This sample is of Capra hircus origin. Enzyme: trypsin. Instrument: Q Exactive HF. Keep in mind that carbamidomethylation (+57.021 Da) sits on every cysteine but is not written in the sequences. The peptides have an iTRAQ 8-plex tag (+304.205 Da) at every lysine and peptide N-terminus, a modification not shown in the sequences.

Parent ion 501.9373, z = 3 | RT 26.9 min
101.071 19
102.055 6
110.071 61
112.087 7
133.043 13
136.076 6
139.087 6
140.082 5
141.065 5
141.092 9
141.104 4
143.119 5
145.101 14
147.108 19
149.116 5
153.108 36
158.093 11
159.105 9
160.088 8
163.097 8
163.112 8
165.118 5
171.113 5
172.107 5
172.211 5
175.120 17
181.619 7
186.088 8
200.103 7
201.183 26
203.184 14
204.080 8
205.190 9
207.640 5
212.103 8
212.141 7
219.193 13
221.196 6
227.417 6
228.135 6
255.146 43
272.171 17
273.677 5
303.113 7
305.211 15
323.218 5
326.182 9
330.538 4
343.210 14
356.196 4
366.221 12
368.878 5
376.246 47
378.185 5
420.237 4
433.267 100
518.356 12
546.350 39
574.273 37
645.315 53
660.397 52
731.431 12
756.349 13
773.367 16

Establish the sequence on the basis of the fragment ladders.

The precursor m/z of 501.9373 at charge 3+ translates to a neutral mass of 1502.790 Da.

y ions in order from the C-terminus, measured from water plus a proton (19.018):
y1 175.120: +156.102 = R
y2 272.171: +97.051 = P
y3 343.210: +71.039 = A
y5 574.273: +231.063 = a gap (could be A + C(+57.02), in either order)
y6 645.315: +71.042 = A
y7 773.367: +128.052 = Q
Mass difference, last y ion to MH+: 730.43 = a gap that this step does not resolve

Reading from the N-terminal end, the b series starts at a proton (1.007):
b1 376.246: +375.239 = A with the terminal +304.21
b2 433.267: +57.021 = G
b3 546.350: +113.083 = L/I
b4 660.397: +114.047 = N
b5 731.431: +71.034 = A

The steps fix AGLNAQA[231.063]APR, where a mass stands for residues that they leave open. L = Leu or Ile.

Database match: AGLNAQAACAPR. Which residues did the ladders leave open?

AC[Carbamidomethyl] weighs 231.068, for the gap of 231.063.
The peptide's calculated mass is 1502.793 Da.

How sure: almost certain
Labelled peaks: imm(Q) at 101.071 | imm(R-NH3) at 112.087 | imm(C(cam)) at 133.043 | y1-NH3 at 158.093 | internal GL at 171.113 | y3++ at 172.107 | y1 at 175.120 | internal NA at 186.088 | internal AQ at 200.103 | y2-NH3 at 255.146 | y2 at 272.171 | internal AAC at 303.113 | intact tag at 305.211 | y3-NH3 at 326.182 | y3 at 343.210 | b1 at 376.246 | b2 at 433.267 | a3 at 518.356 | b3 at 546.350 | y5 at 574.273 | y6 at 645.315 | b4 at 660.397 | b5 at 731.431 | y7-NH3 at 756.349 | y7 at 773.367